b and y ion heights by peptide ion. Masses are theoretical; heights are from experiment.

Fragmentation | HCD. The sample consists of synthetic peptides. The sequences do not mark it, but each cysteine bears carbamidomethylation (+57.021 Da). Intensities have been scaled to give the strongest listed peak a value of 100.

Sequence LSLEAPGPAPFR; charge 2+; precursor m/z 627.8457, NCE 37
175.119 = 4 <y1>
201.123 = 20 <b2>
314.207 = 1 <b3>
371.206 = 8 <y7++>
419.240 = 8 <y3>
443.250 = 3 <b4>
490.277 = 1 <y4>
587.330 = 9 <y5>
644.352 = 14 <y6>
741.404 = 100 <y7>
812.441 = 25 <y8>
941.484 = 14 <y9>
1054.568 = 5 <y10>
1141.600 = 4 <y11>

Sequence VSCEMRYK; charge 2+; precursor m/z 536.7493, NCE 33
147.113 = 9 <y1>
187.108 = 16 <b2>
310.176 = 6 <y2>
347.138 = 2 <b3>
443.699 = 47 <y6++>
466.277 = 7 <y3>
476.181 = 2 <b4>
487.215 = 100 <y7++>
597.318 = 25 <y4>
726.360 = 31 <y5>
763.323 = 5 <b6>
886.391 = 47 <y6>
926.386 = 3 <b7>
973.423 = 58 <y7>

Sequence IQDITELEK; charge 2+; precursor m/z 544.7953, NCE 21
147.113 = 2 <y1>
242.150 = 46 <b2>
276.155 = 2 <y2>
357.177 = 10 <b3>
389.239 = 2 <y3>
470.261 = 3 <b4>
488.253 = 15 <y8++>
518.282 = 2 <y4>
619.330 = 12 <y5>
732.414 = 10 <y6>
847.441 = 100 <y7>
975.499 = 16 <y8>

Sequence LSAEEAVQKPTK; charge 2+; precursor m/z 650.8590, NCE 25
147.113 = 8 <y1>
201.123 = 16 <b2>
272.160 = 3 <b3>
345.213 = 59 <y3>
401.203 = 19 <b4>
450.761 = 3 <y8++>
473.308 = 32 <y4>
515.282 = 16 <y9++>
530.246 = 11 <b5>
550.801 = 84 <y10++>
594.317 = 100 <y11++>
601.367 = 35 <y5>
771.472 = 59 <y7>
828.410 = 16 <b8>
900.515 = 49 <y8>
956.505 = 16 <b9>
1029.557 = 27 <y9>
1100.595 = 27 <y10>
1187.627 = 8 <y11>